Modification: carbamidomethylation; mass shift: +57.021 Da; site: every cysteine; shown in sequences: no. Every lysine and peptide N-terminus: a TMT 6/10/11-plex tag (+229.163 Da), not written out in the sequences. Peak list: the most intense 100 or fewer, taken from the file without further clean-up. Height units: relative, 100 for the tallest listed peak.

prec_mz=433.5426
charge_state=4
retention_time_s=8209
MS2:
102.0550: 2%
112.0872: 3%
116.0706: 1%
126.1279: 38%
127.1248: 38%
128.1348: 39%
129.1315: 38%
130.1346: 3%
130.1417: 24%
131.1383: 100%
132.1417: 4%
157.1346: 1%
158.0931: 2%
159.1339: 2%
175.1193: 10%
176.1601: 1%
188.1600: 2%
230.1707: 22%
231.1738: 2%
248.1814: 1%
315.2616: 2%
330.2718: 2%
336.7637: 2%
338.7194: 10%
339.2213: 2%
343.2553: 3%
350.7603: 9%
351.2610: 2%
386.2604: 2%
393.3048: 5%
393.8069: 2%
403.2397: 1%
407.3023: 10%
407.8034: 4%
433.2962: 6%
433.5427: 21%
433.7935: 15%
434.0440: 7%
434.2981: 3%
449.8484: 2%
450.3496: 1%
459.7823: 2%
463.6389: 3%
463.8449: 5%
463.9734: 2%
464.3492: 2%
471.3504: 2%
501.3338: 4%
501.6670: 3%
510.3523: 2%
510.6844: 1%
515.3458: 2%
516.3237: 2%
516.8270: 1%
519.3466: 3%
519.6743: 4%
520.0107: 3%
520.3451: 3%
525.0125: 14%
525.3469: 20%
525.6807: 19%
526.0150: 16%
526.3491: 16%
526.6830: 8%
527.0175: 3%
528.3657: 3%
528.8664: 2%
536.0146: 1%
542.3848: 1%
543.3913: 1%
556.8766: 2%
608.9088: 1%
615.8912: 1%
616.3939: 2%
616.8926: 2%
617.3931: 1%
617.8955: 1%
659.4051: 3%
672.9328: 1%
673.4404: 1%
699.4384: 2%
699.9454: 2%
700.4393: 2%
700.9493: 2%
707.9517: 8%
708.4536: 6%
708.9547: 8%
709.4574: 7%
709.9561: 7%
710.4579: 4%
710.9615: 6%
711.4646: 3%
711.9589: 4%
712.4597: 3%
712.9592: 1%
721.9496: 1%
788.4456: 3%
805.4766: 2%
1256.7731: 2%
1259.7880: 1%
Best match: IKLIEGSKR
Confidence: 99%
Theoretical neutral mass: 1730.1387 Da
Precursor mass error: +1.5 ppm
Bond coverage: 7 of 8
From protein: Serine/arginine-rich splicing factor 5 (Srsf5, O35326)
Taxon: Mus musculus
Neutral mass: 1730.141 Da
Ions assigned: 175.1193 y1 | 338.7194 y4 2+ | 805.4766 y5 | 403.2397 y5 2+ | 459.7823 y6 2+ | 516.3237 y7 2+ | 463.6389 y8 3+ | 343.2553 b1 | 350.7603 b2 2+ | 407.3023 b3 2+ | 463.8449 b4 2+ | 528.3657 b5 2+ | 556.8766 b6 2+ | 158.0931 y1-NH3 | 515.3458 y2-NH3 | 659.4051 y4-NH3 | 788.4456 y5-NH3 | 315.2616 a1 | 433.5427 prec 4+ | 102.0550 immonium E | 112.0872 immonium R-NH3 | 230.1707 whole tag | 126.1279 reporter | 127.1248 reporter | 128.1348 reporter | 129.1315 reporter | 130.1346 reporter | 130.1417 reporter | 131.1383 reporter | 132.1417 reporter isotope | 231.1738 whole tag isotope | 339.2213 y4 2+ isotope | 351.2610 b2 2+ isotope | 407.8034 b3 2+ isotope | 433.7935 prec 4+ isotope | 434.0440 prec 4+ 2nd isotope | 434.2981 prec 4+ 3rd isotope | 463.9734 y8 3+ isotope | 464.3492 b4 2+ isotope | 516.8270 y7 2+ isotope | 528.8664 b5 2+ isotope

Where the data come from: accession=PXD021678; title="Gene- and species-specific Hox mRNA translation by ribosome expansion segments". In terms of species, the sample is from Mus musculus. Conditions of this sample: strain: C3H/10T1/2; material: cell lysate; extract: 4xS1m aptamer RNA pulldown, RNase A eluate. Enzyme used for proteolysis: trypsin. Recorded with HCD fragmentation (instrument: LTQ Orbitrap Elite).